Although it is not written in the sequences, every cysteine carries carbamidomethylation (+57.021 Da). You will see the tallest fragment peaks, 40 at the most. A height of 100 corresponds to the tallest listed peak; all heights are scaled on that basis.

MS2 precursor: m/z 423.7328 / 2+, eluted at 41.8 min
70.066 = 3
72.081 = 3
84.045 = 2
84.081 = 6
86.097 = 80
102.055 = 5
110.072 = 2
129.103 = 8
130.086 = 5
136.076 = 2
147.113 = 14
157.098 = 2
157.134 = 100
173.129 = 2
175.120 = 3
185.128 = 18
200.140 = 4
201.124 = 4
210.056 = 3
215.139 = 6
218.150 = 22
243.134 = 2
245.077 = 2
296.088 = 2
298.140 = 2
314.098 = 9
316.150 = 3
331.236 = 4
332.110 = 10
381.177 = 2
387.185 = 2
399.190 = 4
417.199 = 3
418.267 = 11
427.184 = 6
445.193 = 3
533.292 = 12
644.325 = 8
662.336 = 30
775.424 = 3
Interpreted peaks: 147.113 y1 +K, 218.150 y2 +A, 331.236 y3 +L, 418.267 y4 +S, 533.292 y5 +D, 662.336 y6 +E, 775.424 y7 +L, 185.128 b2 +AL, 129.103 y1-H2O, 130.086 y1-NH3, 200.140 y2-H2O, 201.124 y2-NH3, 644.325 y6-H2O, 157.134 a2, 215.139 internal-LE-CO, 243.134 internal-LE, 245.077 internal-ED, 298.140 internal-DSL-H2O, 314.098 internal-EDS-H2O, 316.150 internal-DSL, 332.110 internal-EDS, 387.185 internal-DSLA, 445.193 internal-LEDS, 84.045 imm E-H2O, 84.081 imm K-NH3, 86.097 imm L/I, 102.055 imm E
Peptide candidates:
1) ALEDSLAK: 0.99
Mods: none
Monoisotopic mass: 845.4494 Da
Mass error: +1.9 ppm
Backbone bonds with an ion: 7 of 7
From protein: Myosin-4 (unc-54, P02566)
Residues: 867-874
Observed mass: 845.451 Da

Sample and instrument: The study's record names Caenorhabditis elegans and Homo sapiens. Proteins were cut into peptides with trypsin. The instrument in this experiment was Q Exactive HF; ions were fragmented by HCD.